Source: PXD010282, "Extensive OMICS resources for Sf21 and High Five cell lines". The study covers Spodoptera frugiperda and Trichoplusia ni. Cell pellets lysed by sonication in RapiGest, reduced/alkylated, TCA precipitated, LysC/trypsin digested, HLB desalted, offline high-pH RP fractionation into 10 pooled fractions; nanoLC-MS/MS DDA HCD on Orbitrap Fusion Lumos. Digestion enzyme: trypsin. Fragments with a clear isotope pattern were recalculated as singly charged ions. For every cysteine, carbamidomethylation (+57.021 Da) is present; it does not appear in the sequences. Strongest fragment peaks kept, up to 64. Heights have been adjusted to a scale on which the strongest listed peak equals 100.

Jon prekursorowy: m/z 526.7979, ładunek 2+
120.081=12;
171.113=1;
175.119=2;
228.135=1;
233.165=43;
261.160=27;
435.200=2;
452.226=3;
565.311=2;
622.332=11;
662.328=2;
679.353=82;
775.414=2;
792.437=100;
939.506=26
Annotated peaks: 120.081 F immonium, 171.113 IG internal, 175.119 y1, 228.135 LN internal, 233.165 a2, 261.160 b2, 435.200 y3-NH3, 452.226 y3, 565.311 y4, 622.332 y5, 662.328 y6-NH3, 679.353 y6, 775.414 y7-NH3, 792.437 y7, 939.506 y8
Putative peptide: IFIGGLNYR (prob. 99%)
Modifications: none | Elemental formula: C50H77N13O12 | Precursor error: -0.2 ppm | Matched intensity: 100% | Bonds covered: 7 of 8 | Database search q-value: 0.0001